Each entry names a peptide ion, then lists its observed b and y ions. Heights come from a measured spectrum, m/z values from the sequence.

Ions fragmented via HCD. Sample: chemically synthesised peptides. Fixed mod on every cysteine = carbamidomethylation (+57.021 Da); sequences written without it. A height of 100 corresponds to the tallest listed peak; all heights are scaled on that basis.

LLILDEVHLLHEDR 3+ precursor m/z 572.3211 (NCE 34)
175.119 71 y1
227.175 100 b2
290.146 34 y2
340.259 6 b3
419.188 17 y3
460.241 48 y7++
509.775 13 y8++
556.247 48 y4
574.296 17 y9++
631.810 44 y10++
669.331 73 y5
688.352 85 y11++
744.894 71 y12++
782.416 75 y6
801.436 8 y13++
919.474 90 y7
933.540 9 b8
1018.543 18 y8
1147.585 10 y9
1262.612 21 y10
1375.696 8 y11

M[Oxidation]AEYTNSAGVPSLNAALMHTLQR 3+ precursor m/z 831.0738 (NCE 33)
175.119 23 y1
219.080 53 b2
303.178 5 y2
327.688 2 y5++
348.122 55 b3
393.208 4 y6++
416.262 5 y3
485.269 3 y8++
511.186 7 b4
517.309 17 y4
520.787 3 y9++
577.809 2 y10++
612.233 4 b5
634.351 5 y11++
654.368 29 y5
677.867 4 y12++
726.276 2 b6
726.393 63 y13++
775.927 3 y14++
785.409 26 y6
804.438 6 y15++
839.956 2 y16++
883.473 3 y17++
898.493 24 y7
969.530 28 y8
1040.435 2 b10
1040.567 18 y9
1154.610 33 y10
1172.589 2 y22++
1267.694 7 y11
1354.726 11 y12
1451.779 100 y13
1607.869 5 y15

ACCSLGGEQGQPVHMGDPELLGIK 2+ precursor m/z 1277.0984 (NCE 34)
147.113 20 y1
232.075 17 b2
317.218 49 y3
430.302 20 y4
543.386 18 y5
769.482 100 y7
941.530 17 y9
1072.571 29 y10

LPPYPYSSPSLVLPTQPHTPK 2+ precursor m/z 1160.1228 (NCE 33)
147.113 10 y1
211.144 82 b2
244.166 21 y2
308.197 58 b3
345.213 30 y3
471.260 45 b4
579.325 86 y5
905.484 94 y8
1018.568 39 y9
1103.581 100 y20++
1230.720 14 y11
1301.678 51 b12
1414.805 70 y13
1501.837 36 y14
1848.985 53 y17